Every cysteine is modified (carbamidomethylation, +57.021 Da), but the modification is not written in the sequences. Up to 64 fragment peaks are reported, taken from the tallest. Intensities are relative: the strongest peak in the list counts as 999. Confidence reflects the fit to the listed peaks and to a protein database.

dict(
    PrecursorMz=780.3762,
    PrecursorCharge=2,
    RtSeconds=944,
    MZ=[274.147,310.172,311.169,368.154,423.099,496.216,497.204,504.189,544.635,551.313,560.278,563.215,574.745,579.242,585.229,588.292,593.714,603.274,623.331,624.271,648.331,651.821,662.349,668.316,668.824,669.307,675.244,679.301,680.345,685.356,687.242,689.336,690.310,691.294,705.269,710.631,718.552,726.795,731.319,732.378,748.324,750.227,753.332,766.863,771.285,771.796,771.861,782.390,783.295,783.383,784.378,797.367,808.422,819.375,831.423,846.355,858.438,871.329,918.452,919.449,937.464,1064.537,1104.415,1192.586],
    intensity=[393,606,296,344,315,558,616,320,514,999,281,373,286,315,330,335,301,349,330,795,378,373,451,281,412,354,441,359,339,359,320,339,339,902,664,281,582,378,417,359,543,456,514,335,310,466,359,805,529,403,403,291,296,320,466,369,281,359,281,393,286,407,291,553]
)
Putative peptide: [Gln->pyro-Glu]-QQQQQQQEQLYK
Assignment confidence: 0.99
Chemical formula: C66H102N20O24; Intensity explained: 25%; Bond coverage: 6 of 11; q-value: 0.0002; Protein match: Protein PRRC2B (PRRC2B, Q5JSZ5); Position in protein: 631-642; Neutral mass: 1558.738 Da
Annotated peaks: 310.172: y2; 368.154: b3; 496.216: b4; 551.313: y4; 588.292: y9-NH3++; 624.271: b5; 651.821: y10-H2O++; 662.349: y5-H2O; 771.861: prec-NH3++; 808.422: y6; 918.452: y7-H2O; 919.449: y7-NH3; 1064.537: y8; 1192.586: y9

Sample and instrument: The sample was taken from Homo sapiens. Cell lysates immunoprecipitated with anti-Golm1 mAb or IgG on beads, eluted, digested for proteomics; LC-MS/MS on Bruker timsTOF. Conditions of this sample: strain: NCI-H295R; treatment: control IgG pull-down; extract: immunoprecipitation. Proteins were cut into peptides with trypsin. The instrument in this experiment was Bruker Daltonics timsTOF series.